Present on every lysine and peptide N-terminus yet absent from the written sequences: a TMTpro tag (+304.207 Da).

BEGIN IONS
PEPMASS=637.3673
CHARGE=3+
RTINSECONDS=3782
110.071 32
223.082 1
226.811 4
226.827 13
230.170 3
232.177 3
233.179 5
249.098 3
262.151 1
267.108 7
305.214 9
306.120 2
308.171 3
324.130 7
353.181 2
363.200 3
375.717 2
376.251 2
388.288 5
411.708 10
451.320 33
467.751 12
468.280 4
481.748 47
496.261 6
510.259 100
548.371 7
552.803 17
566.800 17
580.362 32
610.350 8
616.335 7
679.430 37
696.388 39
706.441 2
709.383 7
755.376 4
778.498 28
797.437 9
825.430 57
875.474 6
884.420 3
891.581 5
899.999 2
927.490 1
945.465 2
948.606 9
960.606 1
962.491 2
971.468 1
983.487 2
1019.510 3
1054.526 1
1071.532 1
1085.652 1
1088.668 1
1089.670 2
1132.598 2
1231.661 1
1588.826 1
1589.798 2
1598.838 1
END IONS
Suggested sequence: YLDEHGIVVEK (near certain, 99%)
PTMs: only the fixed ones; Molecular formula: C75[13C]14H142N16[15N]4O25; Precursor mass error: -0.3 ppm; Measured neutral mass: 1909.080 Da; Order not shown by the fragments: L2-D3
Ion assignments: 451.320 y1 | 580.362 y2 | 679.430 y3 | 778.498 y4 | 891.581 y5 | 948.606 y6 | 468.280 b1 | 696.388 b3 | 825.430 b4 | 962.491 b5 | 481.748 b5^2+ | 1019.510 b6 | 510.259 b6^2+ | 1132.598 b7 | 566.800 b7^2+ | 1231.661 b8 | 616.335 b8^2+ | 797.437 a4 | 249.098 int(EH-H2O) | 267.108 int(EH) | 306.120 int(EHG-H2O) | 308.171 int(HGI) | 324.130 int(EHG) | 110.071 imm. H | 305.214 tag ion
Likely interfering peptide: AAFDFAVEHQSVER (3+, m/z 637.33): 709.383 b4 | 755.376 y6 | 884.420 y7 | 927.490 b6 | 983.487 y8 | 1054.526 y9

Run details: The protein sample was treated with trypsin for digestion. Mass spectrometer: Orbitrap Fusion Lumos.